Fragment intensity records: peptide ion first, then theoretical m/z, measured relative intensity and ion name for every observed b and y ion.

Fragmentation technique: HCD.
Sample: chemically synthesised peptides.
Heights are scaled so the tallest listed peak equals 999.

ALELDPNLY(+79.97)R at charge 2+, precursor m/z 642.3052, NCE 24
BEGIN PEAKS
    175.119 ... 30 <y(1)>
    185.128 ... 330 <b(2)>
    314.171 ... 420 <b(3)>
    371.668 ... 140 <y(5)^2>
    418.149 ... 60 <y(2)>
    427.255 ... 100 <b(4)>
    429.181 ... 80 <y(6)^2>
    485.723 ... 30 <y(7)^2>
    531.233 ... 20 <y(3)>
    542.282 ... 240 <b(5)>
    550.245 ... 110 <y(8)^2>
    606.787 ... 40 <y(9)^2>
    645.276 ... 30 <y(4)>
    742.328 ... 999 <y(5)>
    857.355 ... 480 <y(6)>
    866.462 ... 20 <b(8)>
    970.439 ... 340 <y(7)>
    1099.482 ... 150 <y(8)>
END PEAKS

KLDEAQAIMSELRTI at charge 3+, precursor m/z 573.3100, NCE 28
BEGIN PEAKS
    132.102 ... 50 <y(1)>
    233.150 ... 60 <y(2)>
    343.179 ... 170 <b(6)^2>
    357.213 ... 20 <b(3)>
    359.708 ... 30 <y(6)^2>
    378.698 ... 240 <b(7)^2>
    389.251 ... 100 <y(3)>
    425.229 ... 130 <y(7)^2>
    435.240 ... 60 <b(8)^2>
    481.771 ... 20 <y(8)^2>
    486.256 ... 50 <b(4)>
    500.760 ... 10 <b(9)^2>
    502.335 ... 370 <y(4)>
    544.276 ... 20 <b(10)^2>
    557.293 ... 100 <b(5)>
    631.377 ... 230 <y(5)>
    685.352 ... 290 <b(6)>
    718.409 ... 969 <y(6)>
    743.390 ... 100 <b(13)^2>
    756.389 ... 999 <b(7)>
    793.914 ... 50 <b(14)^2>
    849.450 ... 979 <y(7)>
    869.473 ... 500 <b(8)>
    962.534 ... 80 <y(8)>
    1000.513 ... 50 <b(9)>
    1033.571 ... 30 <y(9)>
END PEAKS

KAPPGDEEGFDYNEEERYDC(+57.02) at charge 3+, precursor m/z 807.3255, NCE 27
BEGIN PEAKS
    179.048 ... 999 <y(1)>
    200.139 ... 350 <b(2)>
    294.075 ... 529 <y(2)>
    297.192 ... 80 <b(3)>
    441.204 ... 40 <b(9)^2>
    457.139 ... 120 <y(3)>
    514.738 ... 80 <b(10)^2>
    557.709 ... 60 <y(8)^2>
    566.293 ... 130 <b(6)>
    572.251 ... 220 <b(11)^2>
    613.240 ... 400 <y(4)>
    639.241 ... 100 <y(9)^2>
    653.783 ... 220 <b(12)^2>
    695.336 ... 140 <b(7)>
    710.804 ... 90 <b(13)^2>
    742.282 ... 629 <y(5)>
    775.326 ... 230 <b(14)^2>
    824.378 ... 170 <b(8)>
    839.847 ... 40 <b(15)^2>
    871.325 ... 769 <y(6)>
    881.400 ... 310 <b(9)>
    982.419 ... 290 <b(17)^2>
    1000.368 ... 579 <y(7)>
    1013.866 ... 40 <y(16)^2>
    1028.468 ... 240 <b(10)>
    1062.392 ... 30 <y(17)^2>
    1063.951 ... 190 <b(18)^2>
    1110.919 ... 220 <y(18)^2>
    1114.411 ... 579 <y(8)>
    1121.464 ... 290 <b(19)^2>
    1143.495 ... 649 <b(11)>
    1277.474 ... 170 <y(9)>
    1306.559 ... 190 <b(12)>
    1392.501 ... 130 <y(10)>
    1420.602 ... 60 <b(13)>
    1539.569 ... 30 <y(11)>
END PEAKS

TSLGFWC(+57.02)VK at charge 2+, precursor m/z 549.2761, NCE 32
BEGIN PEAKS
    147.113 ... 80 <y(1)>
    189.087 ... 330 <b(2)>
    246.181 ... 50 <y(2)>
    359.193 ... 30 <b(4)>
    370.183 ... 50 <y(5)^2>
    406.212 ... 190 <y(3)>
    455.236 ... 40 <y(7)^2>
    592.291 ... 300 <y(4)>
    739.360 ... 200 <y(5)>
    796.381 ... 999 <y(6)>
    909.465 ... 440 <y(7)>
    996.497 ... 100 <y(8)>
END PEAKS

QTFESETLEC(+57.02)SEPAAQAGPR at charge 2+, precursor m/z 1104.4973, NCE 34
BEGIN PEAKS
    175.119 ... 50 <y(1)>
    230.114 ... 150 <b(2)>
    272.172 ... 50 <y(2)>
    329.193 ... 130 <y(3)>
    377.182 ... 60 <b(3)>
    400.230 ... 140 <y(4)>
    506.225 ... 70 <b(4)>
    528.289 ... 150 <y(5)>
    599.326 ... 100 <y(6)>
    670.363 ... 20 <y(7)>
    767.416 ... 999 <y(8)>
    896.458 ... 160 <y(9)>
    983.490 ... 340 <y(10)>
    1143.521 ... 629 <y(11)>
    1272.564 ... 699 <y(12)>
    1385.648 ... 370 <y(13)>
    1486.695 ... 350 <y(14)>
    1615.738 ... 110 <y(15)>
    1702.770 ... 180 <y(16)>
    1831.813 ... 60 <y(17)>
    1978.881 ... 20 <y(18)>
END PEAKS